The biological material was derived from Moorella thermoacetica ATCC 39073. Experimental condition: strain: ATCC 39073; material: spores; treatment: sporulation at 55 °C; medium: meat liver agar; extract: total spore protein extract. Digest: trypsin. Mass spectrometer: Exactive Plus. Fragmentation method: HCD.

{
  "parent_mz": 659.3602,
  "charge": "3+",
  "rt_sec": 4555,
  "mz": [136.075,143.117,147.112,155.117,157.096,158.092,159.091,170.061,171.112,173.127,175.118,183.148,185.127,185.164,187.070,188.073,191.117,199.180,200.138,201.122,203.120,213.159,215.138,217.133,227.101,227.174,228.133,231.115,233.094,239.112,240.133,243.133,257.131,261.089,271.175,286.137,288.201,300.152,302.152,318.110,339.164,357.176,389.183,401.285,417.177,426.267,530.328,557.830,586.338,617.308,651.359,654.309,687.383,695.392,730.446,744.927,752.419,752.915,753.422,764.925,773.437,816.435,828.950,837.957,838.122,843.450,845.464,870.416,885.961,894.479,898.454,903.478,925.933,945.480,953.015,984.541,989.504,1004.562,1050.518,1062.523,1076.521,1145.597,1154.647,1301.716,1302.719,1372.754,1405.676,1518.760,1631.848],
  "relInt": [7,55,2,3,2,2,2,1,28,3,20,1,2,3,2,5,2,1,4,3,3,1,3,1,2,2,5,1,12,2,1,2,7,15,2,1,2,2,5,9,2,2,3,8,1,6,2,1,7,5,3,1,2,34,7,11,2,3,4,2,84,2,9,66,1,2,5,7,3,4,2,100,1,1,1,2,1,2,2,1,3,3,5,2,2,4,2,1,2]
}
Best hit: AVMEGVAFGLRDSLELLR [firm]
Molecular formula: C87H146N24O26S | Cleavages seen: 14 of 17 | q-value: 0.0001 | Protein's organism: Moorella thermoacetica | Neutral mass: 1975.059 Da | Order not shown by the fragments: A7-F8, L10-R11, S13-L14
Marked peaks: [(175.118, "y1"), (288.201, "y2"), (401.285, "y3"), (530.328, "y4"), (730.446, "y6"), (845.464, "y7"), (557.830, "y9²⁺"), (586.338, "y10²⁺"), (695.392, "y12²⁺"), (744.927, "y13²⁺"), (773.437, "y14²⁺"), (837.957, "y15²⁺"), (903.478, "y16²⁺"), (953.015, "y17²⁺"), (171.112, "b2"), (302.152, "b3"), (158.092, "y1-NH3"), (271.175, "y2-NH3"), (984.541, "y8-NH3"), (1154.647, "y10-NH3"), (1301.716, "y11-NH3"), (651.359, "y11-NH3²⁺"), (1372.754, "y12-NH3"), (764.925, "y14-NH3²⁺"), (828.950, "y15-H2O²⁺"), (894.479, "y16-H2O²⁺"), (143.117, "a2"), (157.096, "int GV"), (173.127, "int SL-CO"), (187.070, "int EG"), (199.180, "int LL-CO"), (201.122, "int SL"), (203.120, "int VM-CO"), (215.138, "int LE-CO"), (227.174, "int LL"), (228.133, "int GVA"), (231.115, "int VM"), (233.094, "int ME-CO"), (243.133, "int LE"), (261.089, "int ME"), (286.137, "int EGV"), (318.110, "int MEG"), (357.176, "int EGVA"), (417.177, "int VMEG"), (1302.719, "y11-NH3 iso1")]